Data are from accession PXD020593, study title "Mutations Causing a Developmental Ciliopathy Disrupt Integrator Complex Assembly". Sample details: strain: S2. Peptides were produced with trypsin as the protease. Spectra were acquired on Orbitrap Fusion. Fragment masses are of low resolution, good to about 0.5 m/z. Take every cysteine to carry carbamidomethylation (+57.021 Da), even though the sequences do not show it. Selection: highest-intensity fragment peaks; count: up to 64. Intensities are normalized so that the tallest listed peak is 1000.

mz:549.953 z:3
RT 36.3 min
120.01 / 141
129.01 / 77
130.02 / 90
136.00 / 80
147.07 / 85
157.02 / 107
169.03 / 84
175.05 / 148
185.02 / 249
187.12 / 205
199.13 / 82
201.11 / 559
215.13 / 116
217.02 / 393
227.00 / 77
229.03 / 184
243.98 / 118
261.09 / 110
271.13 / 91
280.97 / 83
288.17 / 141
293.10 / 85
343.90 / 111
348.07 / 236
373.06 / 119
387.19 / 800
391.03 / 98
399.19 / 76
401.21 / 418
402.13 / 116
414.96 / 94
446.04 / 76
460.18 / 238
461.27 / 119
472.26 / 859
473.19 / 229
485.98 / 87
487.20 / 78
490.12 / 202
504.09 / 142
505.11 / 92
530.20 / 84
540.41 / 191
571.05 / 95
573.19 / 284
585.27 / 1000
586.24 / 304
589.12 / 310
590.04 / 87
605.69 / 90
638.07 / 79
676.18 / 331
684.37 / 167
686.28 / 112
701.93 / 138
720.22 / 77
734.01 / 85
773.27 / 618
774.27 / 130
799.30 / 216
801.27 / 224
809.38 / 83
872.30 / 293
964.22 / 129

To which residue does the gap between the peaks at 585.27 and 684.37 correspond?
Gap of 99.10 observed, consistent with residue mass 99.07 for valine (V).

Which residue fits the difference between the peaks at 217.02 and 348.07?
The step is 131.05; methionine (M) has residue mass 131.04 and matches it.

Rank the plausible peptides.
SEMIQMEDVLALIR
Probability correct: 99%

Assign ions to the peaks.
y1-H2O 157.02 | y1 175.05 | y3++ 201.11 | b2 217.02 | y2-NH3 271.13 | y2 288.17 | y5++ 293.10 | b3 348.07 | y3 401.21 | y3 isotope 402.13 | y4 472.26 | y4 isotope 473.19 | y9++ 530.20 | y5 585.27 | y5 isotope 586.24 | b5 or b10++ 589.12 | y6 684.37 | b6 720.22 | b8 964.22